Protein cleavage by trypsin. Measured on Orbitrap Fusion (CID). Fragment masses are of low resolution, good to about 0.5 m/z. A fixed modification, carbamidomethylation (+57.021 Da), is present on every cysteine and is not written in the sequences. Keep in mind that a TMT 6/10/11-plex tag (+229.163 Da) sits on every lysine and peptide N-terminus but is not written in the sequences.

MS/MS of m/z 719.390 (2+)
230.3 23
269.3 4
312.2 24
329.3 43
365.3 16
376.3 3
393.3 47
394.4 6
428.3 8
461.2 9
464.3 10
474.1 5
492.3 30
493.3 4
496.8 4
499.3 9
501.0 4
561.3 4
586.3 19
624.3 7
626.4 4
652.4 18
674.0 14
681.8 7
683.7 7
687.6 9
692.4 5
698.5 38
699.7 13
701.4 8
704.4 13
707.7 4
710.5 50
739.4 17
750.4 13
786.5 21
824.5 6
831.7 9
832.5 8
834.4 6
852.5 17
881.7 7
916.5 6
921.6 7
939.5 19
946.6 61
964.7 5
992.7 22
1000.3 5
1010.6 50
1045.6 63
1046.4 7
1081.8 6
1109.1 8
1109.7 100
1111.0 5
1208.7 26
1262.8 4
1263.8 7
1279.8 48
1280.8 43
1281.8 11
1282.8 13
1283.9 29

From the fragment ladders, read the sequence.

Precursor: m/z 719.390; charge: 2+; neutral mass: 1436.765 Da.

y fragments, read from the C-terminus, starting with one water and one proton (19.018):
y? 329.3: +310.3 = possibly F + Y, or M(+15.99) + Y
y? 428.3: +99.0 = V
y? 499.3: +71.0 = A
y? 586.3: +87.0 = S
y? 786.5: +200.2 = possibly A + E, or L/I + S, or T + V
y? 946.6: +160.1 = C(+57.02)
y? 1045.6: +99.0 = V
Delta mass, final y ion to intact peptide (MH+): 392.2 = Y with the terminal +229.16

b ladder, starting at 1.007 for a proton, read from the N-terminus:
b1 393.3: +392.3 = Y with the terminal +229.16
b2 492.3: +99.0 = V
b3 652.4: +160.1 = C(+57.02)
b4 739.4: +87.0 = S
b5 852.5: +113.1 = L/I
b6 939.5: +87.0 = S
b7 1010.6: +71.1 = A
b8 1109.7: +99.1 = V
b10 1263.8: +154.1 = possibly G + P
From the last b ion to the whole peptide (MH+ - H2O): 156.0 = R

So far the sequence reads YVCSLSAV{154.1}R, with masses in place of the unread parts. Any L could be I.

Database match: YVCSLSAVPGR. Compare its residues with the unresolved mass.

154.1 Da is PG, whose residues add up to 154.074.
The peptide's calculated mass is 1436.765 Da.

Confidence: 99%
Annotated peaks: 329.3 -> y3 | 428.3 -> y4 | 499.3 -> y5 | 586.3 -> y6 | 786.5 -> y8 | 946.6 -> y9 | 1045.6 -> y10 | 393.3 -> b1 | 492.3 -> b2 | 652.4 -> b3 | 739.4 -> b4 | 852.5 -> b5 | 939.5 -> b6 | 1010.6 -> b7 | 1109.7 -> b8 | 1263.8 -> b10 | 312.2 -> y3-NH3 | 834.4 -> b5-H2O | 921.6 -> b6-H2O | 365.3 -> a1 | 464.3 -> a2 | 624.3 -> a3 | 824.5 -> a5 | 710.5 -> parent-H2O²⁺ | 394.4 -> b1+i | 493.3 -> b2+i | 1046.4 -> y10+i